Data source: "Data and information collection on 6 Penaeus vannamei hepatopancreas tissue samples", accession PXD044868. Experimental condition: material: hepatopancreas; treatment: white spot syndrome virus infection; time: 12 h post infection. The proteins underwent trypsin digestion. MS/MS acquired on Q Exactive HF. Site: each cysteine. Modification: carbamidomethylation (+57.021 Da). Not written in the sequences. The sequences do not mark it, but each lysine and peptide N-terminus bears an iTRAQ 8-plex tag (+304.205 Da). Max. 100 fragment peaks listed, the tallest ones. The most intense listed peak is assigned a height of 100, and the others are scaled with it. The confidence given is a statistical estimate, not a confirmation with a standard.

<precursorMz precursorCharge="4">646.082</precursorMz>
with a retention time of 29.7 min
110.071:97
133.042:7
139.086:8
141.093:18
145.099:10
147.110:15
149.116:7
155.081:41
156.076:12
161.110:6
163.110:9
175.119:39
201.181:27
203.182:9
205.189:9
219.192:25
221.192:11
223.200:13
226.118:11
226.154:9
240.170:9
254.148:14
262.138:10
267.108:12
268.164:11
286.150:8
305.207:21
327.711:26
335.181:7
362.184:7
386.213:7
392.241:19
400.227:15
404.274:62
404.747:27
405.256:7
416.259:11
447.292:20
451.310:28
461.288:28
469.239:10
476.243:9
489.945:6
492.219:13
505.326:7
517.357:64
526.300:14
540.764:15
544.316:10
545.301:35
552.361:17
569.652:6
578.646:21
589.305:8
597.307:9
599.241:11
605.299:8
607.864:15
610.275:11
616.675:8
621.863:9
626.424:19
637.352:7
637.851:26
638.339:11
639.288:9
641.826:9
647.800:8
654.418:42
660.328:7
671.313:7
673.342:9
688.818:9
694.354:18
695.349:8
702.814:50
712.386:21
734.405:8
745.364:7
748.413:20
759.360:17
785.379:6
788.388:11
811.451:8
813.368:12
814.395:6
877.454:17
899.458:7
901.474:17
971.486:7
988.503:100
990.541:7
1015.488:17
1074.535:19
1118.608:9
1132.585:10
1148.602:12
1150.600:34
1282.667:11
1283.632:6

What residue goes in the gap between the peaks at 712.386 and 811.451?
A gap of 99.065 fits valine (V), residue mass 99.068.

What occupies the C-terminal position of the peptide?
K = lysine.

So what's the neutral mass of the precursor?
Subtract 1.00728 from the m/z and multiply the result by 4: 2580.299 Da.

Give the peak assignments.
451.310  y1 +K
552.361  y2 +T
712.386  y3 +C
811.451  y4 +V
899.458  y13(2+)
404.274  b1 +V
610.275  b7(2+)
702.814  b9(2+) +GQ
759.360  b10(2+) +L
1015.488  b15(2+)
641.826  precursor-NH3(4+)
254.148  internal-PGV
268.164  internal-LPG
110.071  immonium H
133.042  immonium C(cam)

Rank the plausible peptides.
VQHDM(ox)CQGQLPGVVCTK
Conf.: firm, 99%
Other possibilities: none found

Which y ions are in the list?
y1, y2, y3, y4 and y13.

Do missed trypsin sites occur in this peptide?
No site was missed.

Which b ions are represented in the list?
b1, b7, b9, b10 and b15.